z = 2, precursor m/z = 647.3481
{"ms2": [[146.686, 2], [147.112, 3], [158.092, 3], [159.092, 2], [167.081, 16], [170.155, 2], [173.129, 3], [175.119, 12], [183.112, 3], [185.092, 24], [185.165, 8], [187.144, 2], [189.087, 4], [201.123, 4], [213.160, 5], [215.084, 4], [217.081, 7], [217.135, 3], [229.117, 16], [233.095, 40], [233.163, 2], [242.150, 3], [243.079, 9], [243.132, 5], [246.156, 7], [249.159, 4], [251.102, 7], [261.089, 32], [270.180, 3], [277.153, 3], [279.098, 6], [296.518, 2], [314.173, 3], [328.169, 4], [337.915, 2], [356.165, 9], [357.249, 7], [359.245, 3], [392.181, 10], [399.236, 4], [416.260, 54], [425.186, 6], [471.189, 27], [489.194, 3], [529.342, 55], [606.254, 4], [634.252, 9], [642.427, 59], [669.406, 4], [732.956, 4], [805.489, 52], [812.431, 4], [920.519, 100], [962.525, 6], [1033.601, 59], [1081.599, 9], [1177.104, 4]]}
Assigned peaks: y1 (175.119) | y2 (246.156) | y4 (416.260) | y5 (529.342) | y6 (642.427) | y7 (805.489) | y8 (920.519) | y9 (1033.601) | b2 (261.089) | b4 (489.194) | y1-NH3 (158.092) | y4-NH3 (399.236) | b2-H2O (243.079) | b3-H2O (356.165) | b4-H2O (471.189) | b5-H2O (634.252) | a2 (233.095) | internal ID-CO (201.123) | internal ID (229.117) | internal GLA (242.150) | internal YL-CO (249.159) | internal DY-CO (251.102) | internal YL (277.153) | internal DY (279.098) | internal IDY (392.181)
Candidate sequences:
1) EMIDYLLGLAR: 99%
PTMs: none | Chemical formula: C58H96N14O17S | Monoisotopic mass: 1292.6799 Da | Precursor mass error: +1.4 ppm | Backbone bonds with an ion: 8 of 10 | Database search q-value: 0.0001 | Measured neutral mass: 1292.682 Da | Residues whose order the peaks leave open: E1-M2, G8-L9

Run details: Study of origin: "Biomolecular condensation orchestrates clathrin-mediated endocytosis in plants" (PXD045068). The biological material was derived from Arabidopsis thaliana. Sample conditions: strain: PSB-D; material: cell suspension culture. The protease used was trypsin. Data acquired on Q Exactive.